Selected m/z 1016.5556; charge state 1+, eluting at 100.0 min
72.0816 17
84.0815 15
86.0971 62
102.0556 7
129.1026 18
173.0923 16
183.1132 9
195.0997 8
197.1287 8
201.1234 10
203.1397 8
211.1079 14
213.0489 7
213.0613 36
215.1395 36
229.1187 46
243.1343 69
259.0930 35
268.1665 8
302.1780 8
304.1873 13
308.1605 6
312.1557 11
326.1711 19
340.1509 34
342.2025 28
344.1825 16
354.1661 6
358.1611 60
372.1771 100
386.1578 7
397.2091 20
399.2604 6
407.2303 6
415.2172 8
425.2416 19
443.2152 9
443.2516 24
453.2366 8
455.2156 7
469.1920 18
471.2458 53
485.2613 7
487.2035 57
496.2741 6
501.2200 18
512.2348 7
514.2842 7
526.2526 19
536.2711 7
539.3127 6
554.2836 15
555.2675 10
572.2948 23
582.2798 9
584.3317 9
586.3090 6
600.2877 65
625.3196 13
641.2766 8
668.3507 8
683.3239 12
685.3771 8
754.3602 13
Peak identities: imm. V at 72.0816, imm. L/I at 86.0971, imm. E at 102.0556, y2+ at 203.1397, a2+ at 215.1395, b2+ at 243.1343, y3+ at 304.1873, internal EEV-H2O at 340.1509, internal VEI at 342.2025, a3+ at 344.1825, internal EEV at 358.1611, b3+ at 372.1771, y4-H2O+ at 399.2604, internal EITA at 415.2172, a4+ at 443.2516, b4-H2O+ at 453.2366, b4+ at 471.2458, internal EEVE at 487.2035, a5+ at 572.2948, b5-H2O+ at 582.2798, b5+ at 600.2877
Sequence: IEEVEITAL (confidence 98%)
Formula: C45H77N9O17
Calculated monoisotopic mass: 1015.5437 Da
Share of listed intensity explained: 56%

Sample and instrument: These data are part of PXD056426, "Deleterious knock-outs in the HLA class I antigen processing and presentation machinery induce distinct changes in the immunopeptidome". Organism of origin: Homo sapiens. A protease was not used on the sample before the peptides were measured. Fragmentation was carried out by HCD, with Q Exactive HF as the instrument.